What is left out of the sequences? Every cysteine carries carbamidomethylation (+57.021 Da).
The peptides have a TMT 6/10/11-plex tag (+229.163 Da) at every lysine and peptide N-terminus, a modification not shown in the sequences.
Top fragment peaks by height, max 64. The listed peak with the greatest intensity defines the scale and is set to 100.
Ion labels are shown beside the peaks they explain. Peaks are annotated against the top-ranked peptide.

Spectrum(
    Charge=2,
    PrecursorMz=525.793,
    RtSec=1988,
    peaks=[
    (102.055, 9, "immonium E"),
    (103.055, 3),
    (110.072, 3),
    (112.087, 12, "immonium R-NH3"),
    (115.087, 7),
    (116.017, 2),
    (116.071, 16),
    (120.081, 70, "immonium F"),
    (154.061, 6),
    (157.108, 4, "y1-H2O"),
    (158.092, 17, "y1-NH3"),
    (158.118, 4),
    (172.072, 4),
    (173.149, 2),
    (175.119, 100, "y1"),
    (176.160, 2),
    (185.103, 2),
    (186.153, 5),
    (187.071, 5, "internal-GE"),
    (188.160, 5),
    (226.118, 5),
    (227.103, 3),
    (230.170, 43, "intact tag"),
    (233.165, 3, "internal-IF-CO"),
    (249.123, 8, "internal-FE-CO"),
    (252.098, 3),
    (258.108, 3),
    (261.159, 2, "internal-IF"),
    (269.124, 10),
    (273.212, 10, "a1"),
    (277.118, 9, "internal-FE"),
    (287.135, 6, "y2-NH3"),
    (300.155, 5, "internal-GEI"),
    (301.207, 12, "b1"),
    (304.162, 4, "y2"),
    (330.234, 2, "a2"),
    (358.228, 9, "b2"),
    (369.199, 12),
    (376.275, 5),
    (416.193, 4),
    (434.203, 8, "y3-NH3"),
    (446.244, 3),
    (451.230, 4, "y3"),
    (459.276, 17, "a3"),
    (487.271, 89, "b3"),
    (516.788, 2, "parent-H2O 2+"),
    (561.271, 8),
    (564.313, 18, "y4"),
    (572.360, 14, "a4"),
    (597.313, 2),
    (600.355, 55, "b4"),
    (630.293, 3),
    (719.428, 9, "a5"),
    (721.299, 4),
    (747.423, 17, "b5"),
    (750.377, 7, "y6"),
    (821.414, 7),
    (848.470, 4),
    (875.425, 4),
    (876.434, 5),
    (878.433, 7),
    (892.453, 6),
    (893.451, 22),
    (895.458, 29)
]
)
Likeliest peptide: AGEIFER
Conf.: 0.99
Chemical formula: C44[13C]4H76N11[15N]O14; Calculated monoisotopic mass: 1049.5708 Da; Bonds covered: 6 of 6; Protein: Peroxidasin homolog (Pxdn, Q3UQ28); Organism: Mus musculus; Residues the ladder does not order: none

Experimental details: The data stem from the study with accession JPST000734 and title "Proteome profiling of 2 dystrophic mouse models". The biological source of the sample is Mus musculus. Protease: trypsin. Instrument: Q Exactive; fragmentation: HCD.